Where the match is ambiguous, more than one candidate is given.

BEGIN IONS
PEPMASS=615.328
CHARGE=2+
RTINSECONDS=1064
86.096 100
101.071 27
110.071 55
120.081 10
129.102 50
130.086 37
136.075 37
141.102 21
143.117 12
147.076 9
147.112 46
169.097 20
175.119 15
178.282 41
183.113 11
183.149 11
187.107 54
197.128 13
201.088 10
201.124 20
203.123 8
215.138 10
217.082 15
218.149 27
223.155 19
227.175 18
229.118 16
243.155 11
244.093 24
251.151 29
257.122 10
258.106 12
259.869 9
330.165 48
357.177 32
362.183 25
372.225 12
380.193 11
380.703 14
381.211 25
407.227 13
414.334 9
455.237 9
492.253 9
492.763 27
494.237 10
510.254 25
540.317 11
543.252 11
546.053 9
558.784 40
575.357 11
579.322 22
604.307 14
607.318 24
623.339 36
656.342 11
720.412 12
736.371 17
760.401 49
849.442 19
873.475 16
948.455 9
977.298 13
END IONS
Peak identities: y1 = 147.112; y2 = 218.149; y3 = 381.211; y4 = 510.254; y5 = 623.339; y6 = 760.401; y6²⁺ = 380.703; y7 = 873.475; y9²⁺ = 558.784; b2 = 229.118; b3 = 357.177; b5 = 607.318; b6 = 720.412; b7 = 849.442; y1-H2O = 129.102; y1-NH3 = 130.086; y8-NH3²⁺ = 492.763; a2 = 201.124; a5 = 579.322; int. LH-CO = 223.155; int. DQ = 244.093; int. LH = 251.151; int. HLE-H2O = 362.183; int. HLE = 380.193; int. DQLH = 494.237; int. HLEY = 543.252; imm. L/I = 86.096; imm. Q = 101.071; imm. H = 110.071; imm. Y = 136.075
ID: IDQLHLEYAK
Confidence: 99%
Mods: none; Elemental formula: C56H88N14O17; Calculated monoisotopic mass: 1228.6452 Da; Bonds covered: 9 of 9; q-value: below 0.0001; From protein: Alpha-actinin-4 (ACTN4, O43707); Location: 526-535; Observed mass: 1228.641 Da; Peptide ends: one end was not made by the enzyme

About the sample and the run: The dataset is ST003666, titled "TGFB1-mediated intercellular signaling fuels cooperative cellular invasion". Organism of origin: Homo sapiens. Sample conditions: material: conditioned medium; strain: follower subpopulation. The proteins underwent trypsin digestion. The instrument in this experiment was Thermo Orbitrap Fusion Lumos Tribrid; ions were fragmented by HCD.